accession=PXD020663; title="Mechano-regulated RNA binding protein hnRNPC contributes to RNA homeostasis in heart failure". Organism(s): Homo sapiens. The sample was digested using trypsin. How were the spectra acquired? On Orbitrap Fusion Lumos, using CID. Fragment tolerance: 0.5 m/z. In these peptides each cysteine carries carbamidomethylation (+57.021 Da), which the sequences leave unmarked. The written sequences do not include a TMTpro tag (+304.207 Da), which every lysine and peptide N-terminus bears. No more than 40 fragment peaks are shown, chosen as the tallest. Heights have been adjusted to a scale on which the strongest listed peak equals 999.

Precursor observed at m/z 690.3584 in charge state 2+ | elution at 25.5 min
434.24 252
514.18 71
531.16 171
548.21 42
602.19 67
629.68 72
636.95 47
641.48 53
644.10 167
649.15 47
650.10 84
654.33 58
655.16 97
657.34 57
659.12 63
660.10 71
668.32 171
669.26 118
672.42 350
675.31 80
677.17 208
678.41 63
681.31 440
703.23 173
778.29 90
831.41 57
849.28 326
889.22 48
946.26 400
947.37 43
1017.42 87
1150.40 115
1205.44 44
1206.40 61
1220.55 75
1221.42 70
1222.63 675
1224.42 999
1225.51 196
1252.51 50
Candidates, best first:
* EGGQ(deam)TAPASTR [0.99]
Modifications: deamidation on Q4 | Formula: C50[13C]7H95N15[15N]2O22 | Calculated monoisotopic mass: 1378.7013 Da | Matched intensity: 42% | Cleavages seen: 8 of 10 | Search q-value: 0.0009 | Residues the ladder does not order: P7-A8, S9-T10
Annotation:
- 434.24: y4 or b1
- 514.18: y5-NH3
- 531.16: y5
- 548.21: b3
- 602.19: y6
- 649.15: a4
- 659.12: b4-H2O
- 660.10: b4-NH3
- 677.17: b4
- 681.31: prec-H2O^2+
- 703.23: y7
- 778.29: b5
- 831.41: b6-H2O
- 849.28: b6
- 889.22: y9
- 946.26: y10
- 947.37: y10 M+1
- 1017.42: b8
- 1205.44: b10